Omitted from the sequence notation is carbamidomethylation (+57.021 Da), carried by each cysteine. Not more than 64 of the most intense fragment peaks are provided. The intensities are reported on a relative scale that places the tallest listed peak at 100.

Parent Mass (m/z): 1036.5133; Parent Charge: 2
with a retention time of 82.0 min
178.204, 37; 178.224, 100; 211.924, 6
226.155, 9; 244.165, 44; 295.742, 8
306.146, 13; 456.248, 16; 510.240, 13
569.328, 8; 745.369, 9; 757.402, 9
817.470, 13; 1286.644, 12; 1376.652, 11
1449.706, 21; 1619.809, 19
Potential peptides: {"AAYFGIYDTAK[GG]GMLPDPK": "99%"}
Modifications: a diglycine remnant of ubiquitin on K11; Molecular formula: C95H142N22O28S; Monoisotopic mass: 2071.0085 Da; Bond coverage: 9 of 17; Observed mass: 2071.012 Da; Order not shown by the fragments: A1-Y3, D8-K11, G12-M13, P15-D16, P17-K18
What each peak is:
178.204, 37 unknown; 178.224, 100 unknown; 211.924, 6 unknown
226.155, 9 y2-18; 244.165, 44 y2; 295.742, 8 unknown
306.146, 13 b3; 456.248, 16 y4; 510.240, 13 b5
569.328, 8 y5; 745.369, 9 unknown; 757.402, 9 y7
817.470, 13 unknown; 1286.644, 12 y11; 1376.652, 11 unknown
1449.706, 21 y12; 1619.809, 19 y14

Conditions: Species: Homo sapiens. Recorded for this sample: strain: HEK293T; material: cells; genotype: mysterin wild type overexpression; extract: K-ε-GG ubiquitin remnant peptide enrichment. Proteins were digested with trypsin. Precursors were fragmented using HCD; instrument: Orbitrap Fusion Lumos.